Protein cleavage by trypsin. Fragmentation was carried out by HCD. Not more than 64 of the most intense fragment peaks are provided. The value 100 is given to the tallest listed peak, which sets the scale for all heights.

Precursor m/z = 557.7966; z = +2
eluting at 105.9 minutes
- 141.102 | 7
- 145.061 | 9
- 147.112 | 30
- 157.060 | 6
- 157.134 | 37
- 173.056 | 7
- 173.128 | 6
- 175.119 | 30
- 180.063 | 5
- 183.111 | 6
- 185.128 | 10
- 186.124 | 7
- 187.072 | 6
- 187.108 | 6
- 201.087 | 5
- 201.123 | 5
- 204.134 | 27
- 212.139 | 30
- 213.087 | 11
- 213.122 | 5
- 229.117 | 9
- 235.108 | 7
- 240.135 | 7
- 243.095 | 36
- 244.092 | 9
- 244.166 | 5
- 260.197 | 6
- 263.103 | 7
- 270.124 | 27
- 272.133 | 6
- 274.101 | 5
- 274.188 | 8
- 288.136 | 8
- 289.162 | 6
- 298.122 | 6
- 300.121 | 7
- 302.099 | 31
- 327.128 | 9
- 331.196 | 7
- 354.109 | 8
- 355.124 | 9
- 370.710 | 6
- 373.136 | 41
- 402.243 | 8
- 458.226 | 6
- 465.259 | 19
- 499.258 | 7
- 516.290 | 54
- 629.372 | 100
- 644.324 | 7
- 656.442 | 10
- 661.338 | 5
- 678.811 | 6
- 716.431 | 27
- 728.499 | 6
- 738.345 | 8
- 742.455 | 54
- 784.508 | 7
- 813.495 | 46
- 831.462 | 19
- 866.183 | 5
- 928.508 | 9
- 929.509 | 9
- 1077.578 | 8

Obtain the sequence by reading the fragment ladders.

Taking the precursor at m/z 557.7966 with its charge of 2+, we get a neutral mass of 1113.579 Da.

y ladder as read from the C-terminus, with water plus a proton (19.018) as the base:
y1 175.119: +156.101 = R
y2 289.162: +114.043 = N
y3 402.243: +113.081 = L/I
y4 516.290: +114.047 = N
y5 629.372: +113.082 = L/I
y6 742.455: +113.083 = L/I
y7 813.495: +71.040 = A
Going from the last y ion to the whole peptide (MH+): 301.09 = a gap that may be D + W (this step gives no order)

Take a proton (1.007) as the start and read the b series from the N-terminus:
b2 173.056: +172.049 = a gap that may be D + G (this step gives no order)
b3 302.099: +129.043 = E
b4 373.136: +71.037 = A

Reading, N- to C-terminus: {172.049}EALLNLNR (unresolved stretches are given as masses). Each L may be isoleucine.

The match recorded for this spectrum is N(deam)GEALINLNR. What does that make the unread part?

Gap 172.049 -> N(deam)G (172.048)
Its calculated mass is 1113.578 Da, and the precursor gives 1113.579.

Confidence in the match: 98%
Explained peaks:
145.06	a2
157.13	internal AL-CO
173.06	b2
175.12	y1
185.13	internal AL
187.07	internal GE
201.09	internal EA
272.13	y2-NH3
274.10	a3
289.16	y2
302.10	b3
355.12	b4-H2O
373.14	b4
402.24	y3
499.26	y4-NH3
516.29	y4
629.37	y5
742.46	y6
813.50	y7